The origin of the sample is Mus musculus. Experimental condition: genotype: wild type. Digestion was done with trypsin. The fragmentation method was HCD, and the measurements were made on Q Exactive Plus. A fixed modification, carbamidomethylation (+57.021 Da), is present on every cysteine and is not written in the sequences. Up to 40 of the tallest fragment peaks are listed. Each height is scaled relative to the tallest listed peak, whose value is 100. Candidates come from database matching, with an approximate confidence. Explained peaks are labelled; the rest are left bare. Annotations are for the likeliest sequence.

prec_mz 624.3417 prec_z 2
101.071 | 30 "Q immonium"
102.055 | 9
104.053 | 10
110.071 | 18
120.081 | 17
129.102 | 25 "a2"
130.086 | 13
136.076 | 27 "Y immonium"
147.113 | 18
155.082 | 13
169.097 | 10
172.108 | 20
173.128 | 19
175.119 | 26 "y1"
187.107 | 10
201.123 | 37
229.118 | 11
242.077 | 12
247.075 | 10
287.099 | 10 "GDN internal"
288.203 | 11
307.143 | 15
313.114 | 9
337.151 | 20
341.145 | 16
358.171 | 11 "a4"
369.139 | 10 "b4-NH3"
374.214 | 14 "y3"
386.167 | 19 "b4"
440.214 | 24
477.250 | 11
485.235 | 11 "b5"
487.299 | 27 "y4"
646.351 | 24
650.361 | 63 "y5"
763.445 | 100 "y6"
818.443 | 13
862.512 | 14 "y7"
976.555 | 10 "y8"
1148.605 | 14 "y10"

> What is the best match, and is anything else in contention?
VGDNVLYLAQR (0.99)

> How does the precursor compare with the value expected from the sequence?
Calc. m/z 624.3408, error +1.5 ppm.

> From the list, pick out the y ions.
y1, y3, y4, y5, y6, y7, y8 and y10.

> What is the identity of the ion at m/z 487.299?
Peak m/z 487.299 -> y4: the last 4 residues (LAQR), charge 1+.